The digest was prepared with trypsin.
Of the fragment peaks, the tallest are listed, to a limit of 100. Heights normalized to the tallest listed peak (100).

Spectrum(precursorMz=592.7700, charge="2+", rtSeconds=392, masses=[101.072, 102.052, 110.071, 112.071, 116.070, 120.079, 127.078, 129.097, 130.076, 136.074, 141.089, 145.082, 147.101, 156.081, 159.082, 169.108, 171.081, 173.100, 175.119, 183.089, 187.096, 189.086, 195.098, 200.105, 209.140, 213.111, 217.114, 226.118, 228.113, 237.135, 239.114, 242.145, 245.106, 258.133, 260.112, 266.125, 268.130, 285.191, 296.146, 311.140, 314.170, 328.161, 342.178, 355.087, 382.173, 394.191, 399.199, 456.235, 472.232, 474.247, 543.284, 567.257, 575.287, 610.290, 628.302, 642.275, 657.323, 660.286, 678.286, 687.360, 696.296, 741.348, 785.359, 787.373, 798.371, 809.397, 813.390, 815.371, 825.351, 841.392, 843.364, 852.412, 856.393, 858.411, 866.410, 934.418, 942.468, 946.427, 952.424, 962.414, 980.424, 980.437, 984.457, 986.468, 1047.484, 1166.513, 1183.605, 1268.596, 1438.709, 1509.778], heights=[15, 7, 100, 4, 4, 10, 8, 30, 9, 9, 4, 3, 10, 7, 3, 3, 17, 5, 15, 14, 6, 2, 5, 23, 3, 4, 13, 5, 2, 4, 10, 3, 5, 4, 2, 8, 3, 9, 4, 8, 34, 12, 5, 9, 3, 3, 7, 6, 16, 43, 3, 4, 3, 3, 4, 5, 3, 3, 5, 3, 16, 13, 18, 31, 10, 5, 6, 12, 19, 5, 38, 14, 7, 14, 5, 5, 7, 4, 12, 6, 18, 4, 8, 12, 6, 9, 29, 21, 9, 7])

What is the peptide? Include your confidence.
HTEQAEFHVS
P(correct): 99%
Lower-ranked matches: none found

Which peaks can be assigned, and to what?
101.072 imm Q | 110.071 imm H | 239.114 b2 | 342.178 y3 | 567.257 b5 | 678.286 b6-18 | 696.296 b6 | 815.371 a7 | 825.351 b7-18 | 843.364 b7 | 946.427 y8 | 952.424 a8 | 962.414 b8-18 | 980.424 b8 | 1047.484 y9

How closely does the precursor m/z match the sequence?
Theoretical m/z 592.7702; mass error -0.3 ppm.